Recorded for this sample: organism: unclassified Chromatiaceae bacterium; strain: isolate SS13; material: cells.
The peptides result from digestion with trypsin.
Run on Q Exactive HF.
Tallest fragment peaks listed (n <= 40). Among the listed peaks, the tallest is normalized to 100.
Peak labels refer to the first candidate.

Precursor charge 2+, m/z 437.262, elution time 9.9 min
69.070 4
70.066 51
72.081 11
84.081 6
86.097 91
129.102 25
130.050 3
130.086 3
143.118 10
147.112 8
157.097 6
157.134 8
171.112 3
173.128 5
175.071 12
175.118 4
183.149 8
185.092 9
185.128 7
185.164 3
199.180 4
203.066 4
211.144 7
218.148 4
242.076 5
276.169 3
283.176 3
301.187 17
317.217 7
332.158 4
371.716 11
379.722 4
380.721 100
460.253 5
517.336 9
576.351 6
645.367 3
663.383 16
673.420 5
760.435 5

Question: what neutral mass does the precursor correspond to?
Neutral mass = 2 × (m/z − 1.00728) = 872.509 Da.

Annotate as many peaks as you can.
147.112 = y1 +K | 301.187 = y3 +PG | 576.351 = y5 +FK | 663.383 = y6 +S | 760.435 = y7 +P | 380.721 = y7^2 | 211.144 = b2 +IP | 129.102 = y1-H2O | 130.086 = y1-NH3 | 283.176 = y3-H2O | 645.367 = y6-H2O | 371.716 = y7-H2O^2 | 183.149 = a2 | 157.097 = internal-PS-CO | 185.092 = internal-PS | 276.169 = internal-FK | 332.158 = internal-PSF | 460.253 = internal-PSFK | 70.066 = imm. P | 84.081 = imm. K-NH3 | 86.097 = imm. L/I

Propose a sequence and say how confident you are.
IPSFKPGK
Assignment confidence: 98%
Alternative assignments: none

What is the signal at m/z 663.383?
At m/z 663.383 the ion is y6, which denotes the last 6 residues (SFKPGK), charge 1+.